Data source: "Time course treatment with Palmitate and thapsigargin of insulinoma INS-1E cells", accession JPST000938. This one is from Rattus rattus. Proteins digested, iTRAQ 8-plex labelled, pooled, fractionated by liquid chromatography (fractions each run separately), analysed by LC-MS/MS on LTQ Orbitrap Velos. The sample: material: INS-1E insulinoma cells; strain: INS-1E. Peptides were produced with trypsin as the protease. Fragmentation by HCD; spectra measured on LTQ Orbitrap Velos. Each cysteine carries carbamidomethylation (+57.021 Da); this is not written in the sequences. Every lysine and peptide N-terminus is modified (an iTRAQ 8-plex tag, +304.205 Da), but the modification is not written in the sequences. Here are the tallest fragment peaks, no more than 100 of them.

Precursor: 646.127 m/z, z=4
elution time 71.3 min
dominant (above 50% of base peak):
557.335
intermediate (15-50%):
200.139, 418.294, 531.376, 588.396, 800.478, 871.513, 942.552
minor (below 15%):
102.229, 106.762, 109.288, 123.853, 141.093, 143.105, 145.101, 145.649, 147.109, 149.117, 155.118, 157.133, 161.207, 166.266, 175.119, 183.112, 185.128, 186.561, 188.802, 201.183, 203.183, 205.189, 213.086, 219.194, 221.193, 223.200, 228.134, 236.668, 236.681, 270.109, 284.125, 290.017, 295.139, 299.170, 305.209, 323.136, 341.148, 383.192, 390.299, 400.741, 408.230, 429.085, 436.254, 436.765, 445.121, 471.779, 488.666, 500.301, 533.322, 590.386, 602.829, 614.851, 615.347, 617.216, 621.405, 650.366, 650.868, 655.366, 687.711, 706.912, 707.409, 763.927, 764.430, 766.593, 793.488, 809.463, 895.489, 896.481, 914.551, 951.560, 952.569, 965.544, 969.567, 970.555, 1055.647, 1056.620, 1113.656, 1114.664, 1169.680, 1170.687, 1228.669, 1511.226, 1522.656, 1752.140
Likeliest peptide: LLGPDAAINLADPD(-18.01)GALAKR, probability 0.80
Neutral mass: 2580.479 Da
Assignments:
175.119 → y1
1113.656 → y8
557.335 → y8++
1228.669 → y9
614.851 → y9++
650.366 → y10++
706.912 → y11++
763.927 → y12++
418.294 → b1
531.376 → b2
588.396 → b3
800.478 → b5
871.513 → b6
942.552 → b7
1055.647 → b8
1169.680 → b9
590.386 → y2-NH3
500.301 → y7-NH3++
390.299 → a1
914.551 → a7
157.133 → AI-CO internal
185.128 → AI internal
200.139 → IN-CO internal
213.086 → PD internal
228.134 → IN internal
270.109 → GPD internal
284.125 → PDA internal
299.170 → AIN internal
323.136 → PD(-18.01)GA internal
341.148 → GPDA internal
383.192 → LGPD internal
305.209 → tag ion
615.347 → y9++ 13C
650.868 → y10++ 13C
707.409 → y11++ 13C
1114.664 → y8 13C
1170.687 → b9 13C